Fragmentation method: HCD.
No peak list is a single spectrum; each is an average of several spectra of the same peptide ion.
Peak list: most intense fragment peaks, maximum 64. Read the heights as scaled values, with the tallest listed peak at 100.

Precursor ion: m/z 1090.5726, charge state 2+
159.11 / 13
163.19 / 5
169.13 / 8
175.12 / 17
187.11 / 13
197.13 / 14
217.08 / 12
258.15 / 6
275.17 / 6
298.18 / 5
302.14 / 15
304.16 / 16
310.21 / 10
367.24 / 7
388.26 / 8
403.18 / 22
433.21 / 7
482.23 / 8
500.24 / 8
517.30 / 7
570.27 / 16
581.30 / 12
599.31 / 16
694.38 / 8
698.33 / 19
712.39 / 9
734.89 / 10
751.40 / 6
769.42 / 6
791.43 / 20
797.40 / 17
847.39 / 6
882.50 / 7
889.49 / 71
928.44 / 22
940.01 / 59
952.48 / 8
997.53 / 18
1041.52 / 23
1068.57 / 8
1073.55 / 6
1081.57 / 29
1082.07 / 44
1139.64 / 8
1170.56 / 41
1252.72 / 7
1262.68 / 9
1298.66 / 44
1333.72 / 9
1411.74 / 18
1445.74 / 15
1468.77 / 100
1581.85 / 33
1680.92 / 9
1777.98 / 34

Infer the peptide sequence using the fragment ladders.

Precursor record: m/z 1090.5726 | charge 2+ | neutral mass 2179.131 Da.

y series, C-terminal residue first, counted from water plus a proton (19.018):
y1 175.12: +156.10 = R
y2 304.16: +129.04 = E
y3 433.21: +129.05 = E
y4 570.27: +137.06 = H
y5 698.33: +128.06 = Q
y6 797.40: +99.07 = V
y7 928.44: +131.04 = M
y8 1041.52: +113.08 = L/I
y9 1170.56: +129.04 = E
y10 1298.66: +128.10 = K
y11 1411.74: +113.08 = L/I
y12 1468.77: +57.03 = G
y13 1581.85: +113.08 = L/I
y14 1680.92: +99.07 = V
y15 1777.98: +97.06 = P
What remains between the final y ion and the whole peptide (MH+)? 402.16 = a gap (residues unknown)

b fragments, read from the N-terminus, starting with one proton (1.007):
b2 187.11: +186.10 = a gap (could be S + V, in either order)
b3 302.14: +115.03 = D
b4 403.18: +101.04 = T
b5 500.24: +97.06 = P
b6 599.31: +99.07 = V
b7 712.39: +113.08 = L/I
b8 769.42: +57.03 = G
b9 882.50: +113.08 = L/I
b11 1139.64: +257.14 = a gap (could be E + K, or R + T, in either order)
b12 1252.72: +113.08 = L/I

Partial sequence: [gap 186.10]DTPVLGLKELMVQHEER. Leu and Ile weigh the same, so both are written L.

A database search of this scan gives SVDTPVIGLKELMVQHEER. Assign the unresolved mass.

The gap of 186.10 is SV, calculated 186.100.
Its calculated mass is 2179.131 Da, and the precursor gives 2179.131.

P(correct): 99%
Fragment ions: y12 (1468.77); y15^2 (889.49); y16^2 (940.01); y10 (1298.66); p-17^2 (1082.07); y9 (1170.56); y15 (1777.98); y13 (1581.85); p-18^2 (1081.57); y8 (1041.52); b4 (403.18); y7 (928.44); y13^2 (791.43); y5 (698.33); y17^2 (997.53); y11 (1411.74); y1 (175.12); y6 (797.40); b6 (599.31); y4 (570.27); y2 (304.16); b3 (302.14); int PV (197.13); b2 (187.11); a2 (159.11); b6-18 (581.30); int DT (217.08); y12^2 (734.89); int PVI (310.21); y14 (1680.92); b7 (712.39); b11 (1139.64); b5 (500.24); b5-18 (482.23); int PV-28 (169.13); b7-18 (694.38); y3 (433.21); b9 (882.50); int PVIG (367.24); b12 (1252.72); b8 (769.42); int KE (258.15); b8-18 (751.40); int TPV (298.18)